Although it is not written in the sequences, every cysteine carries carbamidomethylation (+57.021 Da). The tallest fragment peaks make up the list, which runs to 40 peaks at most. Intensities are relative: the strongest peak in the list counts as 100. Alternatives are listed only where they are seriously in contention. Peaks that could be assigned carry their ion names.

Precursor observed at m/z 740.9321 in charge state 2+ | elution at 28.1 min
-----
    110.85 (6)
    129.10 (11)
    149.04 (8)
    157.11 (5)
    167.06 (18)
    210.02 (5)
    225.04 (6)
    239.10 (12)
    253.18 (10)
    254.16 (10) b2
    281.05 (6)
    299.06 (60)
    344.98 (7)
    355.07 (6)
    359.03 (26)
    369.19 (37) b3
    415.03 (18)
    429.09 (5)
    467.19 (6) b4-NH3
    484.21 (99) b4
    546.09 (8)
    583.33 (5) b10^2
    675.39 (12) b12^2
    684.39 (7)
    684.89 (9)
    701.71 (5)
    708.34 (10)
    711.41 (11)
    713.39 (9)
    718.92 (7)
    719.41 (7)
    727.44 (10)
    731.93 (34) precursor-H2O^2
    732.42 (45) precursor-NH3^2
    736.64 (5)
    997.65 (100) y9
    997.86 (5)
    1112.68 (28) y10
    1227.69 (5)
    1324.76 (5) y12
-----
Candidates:
* RPDDPARKTKALL: secure
Mods: none; Molecular formula: C64H113N21O19; Mass error: -1.7 ppm; Intensity explained: 55%; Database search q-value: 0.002; Source protein: Dynamin-1 (DNM1, Q05193); Position in protein: 318-330; Protein's organism: Homo sapiens

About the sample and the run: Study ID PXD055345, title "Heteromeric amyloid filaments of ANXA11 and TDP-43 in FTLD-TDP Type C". Sample from Homo sapiens. Recorded for this sample: material: prefrontal cortex, sarkosyl-insoluble filament extract; clinical group: FTLD-TDP type C; extract: sarkosyl-insoluble, chymotrypsin digest; fraction: 3. Proteins were subjected to digestion with chymotrypsin. Precursors were fragmented using HCD; instrument: Q Exactive Plus.